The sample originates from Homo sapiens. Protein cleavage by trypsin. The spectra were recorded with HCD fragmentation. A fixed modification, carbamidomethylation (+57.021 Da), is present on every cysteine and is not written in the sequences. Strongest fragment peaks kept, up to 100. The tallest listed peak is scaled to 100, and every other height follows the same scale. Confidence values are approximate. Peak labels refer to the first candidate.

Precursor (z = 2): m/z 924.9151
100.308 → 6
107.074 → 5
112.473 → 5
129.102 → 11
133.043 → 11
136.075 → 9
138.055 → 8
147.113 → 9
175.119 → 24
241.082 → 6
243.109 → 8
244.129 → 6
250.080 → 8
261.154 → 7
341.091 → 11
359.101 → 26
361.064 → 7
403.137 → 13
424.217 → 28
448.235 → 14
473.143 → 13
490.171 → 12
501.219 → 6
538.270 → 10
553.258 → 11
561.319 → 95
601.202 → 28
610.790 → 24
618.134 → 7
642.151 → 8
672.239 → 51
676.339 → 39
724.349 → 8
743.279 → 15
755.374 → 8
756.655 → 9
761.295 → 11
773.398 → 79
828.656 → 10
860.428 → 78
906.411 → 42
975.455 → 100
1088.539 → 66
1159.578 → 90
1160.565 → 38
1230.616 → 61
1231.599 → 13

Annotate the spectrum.
175.119: y1+
448.235: y3+
561.319: y4+
676.339: y5+
773.398: y6+
860.428: y7+
975.455: y8+
1088.539: y9+
1159.578: y10+
1230.616: y11+
761.295: b8+
359.101: b3-H2O+
473.143: b5-H2O+
601.202: b6-H2O+
672.239: b7-H2O+
743.279: b8-H2O+
243.109: GGQ internal
403.137: CGGQ internal
133.043: immonium C(cam)

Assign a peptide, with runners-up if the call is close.
ESCGGQAAIDSPN[+0.9840]LCLR
How sure: very strong, 99%
Also possible: none

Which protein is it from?
Transmembrane protein 190 (TMEM190, Q8WZ59), residues 41 to 57.

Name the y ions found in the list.
y1, y3, y4, y5, y6, y7, y8, y9, y10 and y11.

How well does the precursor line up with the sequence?
The deviation from the calculated m/z of 924.9144 is +0.8 ppm.

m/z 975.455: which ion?
The peak at m/z 975.455 is the ion y8+, which here means the last 8 residues (DSPNLCLR), charge 1+.